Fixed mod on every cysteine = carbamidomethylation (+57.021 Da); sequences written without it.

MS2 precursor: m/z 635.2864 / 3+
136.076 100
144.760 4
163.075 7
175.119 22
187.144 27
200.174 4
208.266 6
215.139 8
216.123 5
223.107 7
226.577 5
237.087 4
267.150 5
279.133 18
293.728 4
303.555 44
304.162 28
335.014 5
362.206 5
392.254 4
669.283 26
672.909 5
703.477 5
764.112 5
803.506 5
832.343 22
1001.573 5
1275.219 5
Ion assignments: 175.12 -> y1 +R, 304.16 -> y2 +E, 669.28 -> y5 +SYD, 832.34 -> y6 +Y, 215.14 -> b2 +TL, 362.21 -> b3 +F, 187.14 -> a2, 136.08 -> immonium Y
Candidate: TLFFVGDEYYSYDER
Certainty: probable
Modifications: none
Formula: C89H118N18O29
Theoretical neutral mass: 1902.8312 Da
Precursor mass error: +3.2 ppm
Share of listed intensity explained: 61%
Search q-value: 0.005
Protein match: Matrix metallopeptidase 20 (MMP20, F7BFH0)
Location: 406-420
Organism: Equus caballus
Measured neutral mass: 1902.837 Da
Order not fixed by the main ion series: T1-L2, F4-Y9, S11-D13

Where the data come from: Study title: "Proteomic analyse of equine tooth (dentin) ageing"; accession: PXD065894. Sample species: Equus caballus. Conditions of this sample: material: dentin. Proteolysis was carried out with trypsin. Mass spectrometer: Q Exactive HF.